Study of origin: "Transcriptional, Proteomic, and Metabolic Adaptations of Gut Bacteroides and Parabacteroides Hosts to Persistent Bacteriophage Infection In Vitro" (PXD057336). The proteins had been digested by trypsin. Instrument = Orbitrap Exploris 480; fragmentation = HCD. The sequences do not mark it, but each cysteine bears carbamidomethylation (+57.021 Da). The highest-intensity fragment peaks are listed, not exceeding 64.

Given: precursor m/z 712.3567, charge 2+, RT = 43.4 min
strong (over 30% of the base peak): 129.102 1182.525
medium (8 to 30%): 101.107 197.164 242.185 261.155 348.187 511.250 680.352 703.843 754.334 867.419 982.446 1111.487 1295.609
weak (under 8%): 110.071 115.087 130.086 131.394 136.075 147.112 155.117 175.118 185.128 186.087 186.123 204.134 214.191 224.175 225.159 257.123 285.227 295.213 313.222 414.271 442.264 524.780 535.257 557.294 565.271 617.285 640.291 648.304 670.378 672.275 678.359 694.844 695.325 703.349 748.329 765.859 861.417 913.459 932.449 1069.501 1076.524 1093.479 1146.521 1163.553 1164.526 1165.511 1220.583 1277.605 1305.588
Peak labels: y1 147.112 | y2 204.134 | y3 261.155 | y4 348.187 | y5 511.250 | y6 640.291 | y7 754.334 | y8 867.419 | y9 982.446 | y10 1111.487 | y11 1182.525 | y12 1295.609 | y12^2 648.304 | b2 242.185 | b3 313.222 | b4 442.264 | b5 557.294 | b6 670.378 | b8 913.459 | b9 1076.524 | b10 1163.553 | b11 1220.583 | b12 1277.605 | y1-H2O 129.102 | y1-NH3 130.086 | y2-H2O 186.123 | y10-H2O 1093.479 | b2-H2O 224.175 | b2-NH3 225.159 | b3-H2O 295.213 | b10-NH3 1146.521 | a1 101.107 | a2 214.191 | a3 285.227 | a4 414.271 | precursor-H2O^2 703.349 | precursor-NH3^2 703.843 | internal IA 185.128 | Imm-Y 136.075
Proposed peptide: KIAEDLNEYSGGK
Confidence in the match: 0.99
Modifications: none
Calculated mass: 1422.6991 Da
Precursor error: -0.2 ppm
Neutral mass: 1422.699 Da